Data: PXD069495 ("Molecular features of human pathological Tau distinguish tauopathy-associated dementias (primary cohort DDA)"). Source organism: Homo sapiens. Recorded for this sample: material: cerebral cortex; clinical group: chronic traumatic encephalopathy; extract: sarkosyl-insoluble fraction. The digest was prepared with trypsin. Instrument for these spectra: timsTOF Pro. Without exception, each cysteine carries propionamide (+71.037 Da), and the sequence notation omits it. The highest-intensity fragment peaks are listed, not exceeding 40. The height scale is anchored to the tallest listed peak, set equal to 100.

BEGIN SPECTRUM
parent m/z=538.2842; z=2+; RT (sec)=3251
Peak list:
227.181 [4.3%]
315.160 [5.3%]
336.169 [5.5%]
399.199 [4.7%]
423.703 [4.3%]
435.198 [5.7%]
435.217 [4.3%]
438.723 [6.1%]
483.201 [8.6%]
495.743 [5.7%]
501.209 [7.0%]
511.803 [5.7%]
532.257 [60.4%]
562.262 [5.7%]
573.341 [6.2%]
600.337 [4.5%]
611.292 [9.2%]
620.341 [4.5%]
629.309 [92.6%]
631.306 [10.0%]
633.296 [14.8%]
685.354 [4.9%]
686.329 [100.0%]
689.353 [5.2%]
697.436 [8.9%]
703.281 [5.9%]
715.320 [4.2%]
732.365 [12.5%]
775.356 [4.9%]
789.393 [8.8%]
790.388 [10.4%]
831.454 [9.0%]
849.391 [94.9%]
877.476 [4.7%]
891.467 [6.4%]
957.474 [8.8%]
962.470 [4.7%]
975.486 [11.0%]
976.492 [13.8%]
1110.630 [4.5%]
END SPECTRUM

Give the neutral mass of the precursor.
In daltons, 1074.554, from (m/z − 1.00728) × 2.

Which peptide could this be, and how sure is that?
1. LLYGPPGCGK [99%]

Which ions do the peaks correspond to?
[(315.160, "y6 2+"), (435.198, "y4"), (483.201, "PPGCG internal"), (532.257, "y5"), (629.309, "y6"), (686.329, "y7"), (849.391, "y8"), (962.470, "y9")]

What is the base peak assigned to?
Peak m/z 686.329 -> y7: the last 7 residues (GPPGCGK), charge 1+.

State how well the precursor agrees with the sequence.
Since the calculated m/z is 538.2839, the error works out to +0.6 ppm.

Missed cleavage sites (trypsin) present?
No.